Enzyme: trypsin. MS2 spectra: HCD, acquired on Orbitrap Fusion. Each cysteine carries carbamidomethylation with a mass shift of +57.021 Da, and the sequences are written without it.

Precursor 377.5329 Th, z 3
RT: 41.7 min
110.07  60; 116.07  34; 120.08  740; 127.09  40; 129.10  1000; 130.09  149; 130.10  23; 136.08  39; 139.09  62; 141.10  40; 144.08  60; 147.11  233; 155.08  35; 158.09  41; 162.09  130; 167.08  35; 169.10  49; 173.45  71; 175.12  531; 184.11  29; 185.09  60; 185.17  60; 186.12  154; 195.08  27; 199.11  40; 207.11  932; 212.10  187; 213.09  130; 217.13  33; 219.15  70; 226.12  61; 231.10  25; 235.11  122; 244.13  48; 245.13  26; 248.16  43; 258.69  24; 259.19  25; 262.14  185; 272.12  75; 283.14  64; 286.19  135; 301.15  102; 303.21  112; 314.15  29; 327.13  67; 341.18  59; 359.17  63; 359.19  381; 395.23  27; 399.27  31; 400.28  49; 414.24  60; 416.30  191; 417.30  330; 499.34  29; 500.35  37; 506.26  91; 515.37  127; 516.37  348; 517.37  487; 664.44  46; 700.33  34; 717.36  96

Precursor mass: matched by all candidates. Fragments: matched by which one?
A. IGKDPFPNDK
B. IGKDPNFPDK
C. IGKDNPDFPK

Answer: B
b and y ions matched to peaks: 4 for A, 6 for B and 4 for C.

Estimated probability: 0.99
Peak labels: 147.11 y1; 262.14 y2; 359.19 y3; 506.26 y4; 717.36 y6; 414.24 b4; 129.10 y1-H2O; 130.09 y1-NH3; 244.13 y2-H2O; 341.18 y3-H2O; 700.33 y6-NH3; 141.10 b3-H2O^2; 199.11 b4-NH3^2; 301.15 int. GKD; 327.13 int. DPN; 359.17 int. PNF; 120.08 immonium F